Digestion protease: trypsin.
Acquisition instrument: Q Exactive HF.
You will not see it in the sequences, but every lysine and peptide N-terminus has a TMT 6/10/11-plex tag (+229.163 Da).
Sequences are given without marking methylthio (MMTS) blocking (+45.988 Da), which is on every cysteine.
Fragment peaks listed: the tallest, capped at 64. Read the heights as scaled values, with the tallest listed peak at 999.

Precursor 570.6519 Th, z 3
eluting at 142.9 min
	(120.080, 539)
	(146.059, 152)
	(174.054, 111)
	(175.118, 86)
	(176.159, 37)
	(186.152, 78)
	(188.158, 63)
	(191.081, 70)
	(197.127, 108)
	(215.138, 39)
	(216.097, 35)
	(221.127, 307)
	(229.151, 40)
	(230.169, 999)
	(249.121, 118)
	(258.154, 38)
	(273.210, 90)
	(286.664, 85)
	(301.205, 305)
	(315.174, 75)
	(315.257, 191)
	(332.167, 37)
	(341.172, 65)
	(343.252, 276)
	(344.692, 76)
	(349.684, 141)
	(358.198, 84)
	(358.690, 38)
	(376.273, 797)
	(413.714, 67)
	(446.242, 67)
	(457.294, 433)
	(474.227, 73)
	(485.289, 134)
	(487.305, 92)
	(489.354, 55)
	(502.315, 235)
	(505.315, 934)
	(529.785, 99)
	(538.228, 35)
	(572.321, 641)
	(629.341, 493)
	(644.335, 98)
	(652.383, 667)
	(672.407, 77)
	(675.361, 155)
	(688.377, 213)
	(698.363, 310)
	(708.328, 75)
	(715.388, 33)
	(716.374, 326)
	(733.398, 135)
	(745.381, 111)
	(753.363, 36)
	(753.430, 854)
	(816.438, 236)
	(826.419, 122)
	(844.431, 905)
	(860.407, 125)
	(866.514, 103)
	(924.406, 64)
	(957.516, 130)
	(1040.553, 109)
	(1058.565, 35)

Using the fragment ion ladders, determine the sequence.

The 3+ precursor ion, m/z 570.6519, has neutral mass 1708.934 Da.

y-ion series, C-terminus onward, starting at 19.018 (water plus a proton):
y1 376.273: +357.255 = K(+229.16)
y2 505.315: +129.042 = E
y3 652.383: +147.068 = F
y4 753.430: +101.047 = T
y5 866.514: +113.084 = L/I
Remaining mass between the last y ion and MH+: 843.43 = an unassigned stretch

Beginning at a proton (1.007), read the b ions from the N-terminus:
b1 343.252: +342.245 = L/I with the terminal +229.16
b2 457.294: +114.042 = N
b3 572.321: +115.027 = D
b4 629.341: +57.020 = G
b5 716.374: +87.033 = S
b6 844.431: +128.057 = Q
b7 957.516: +113.085 = L/I
b8 1058.565: +101.049 = T
MH+ - H2O - last b ion: 633.37 = an unassigned stretch

Calculated mass 1708.940 Da; matched peptide LNDGSQITFEK. Note that the steps do not separate L from I.

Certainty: 0.99
Explained peaks: 230.169 = tag ion | 505.315 = y2 | 844.431 = b6 | 753.430 = y4 | 376.273 = y1 | 652.383 = y3 | 572.321 = b3 | 120.080 = imm F | 629.341 = b4 | 457.294 = b2 | 716.374 = b5 | 698.363 = b5-H2O | 221.127 = TF-CO internal | 343.252 = b1 | 816.438 = a6 | 688.377 = a5 | 315.257 = a1 | 957.516 = b7 | 826.419 = b6-H2O | 249.121 = TF internal | 1040.553 = b8-H2O | 197.127 = IT-H2O internal | 866.514 = y5 | 487.305 = y2-H2O | 215.138 = IT internal | 1058.565 = b8 | 216.097 = SQ internal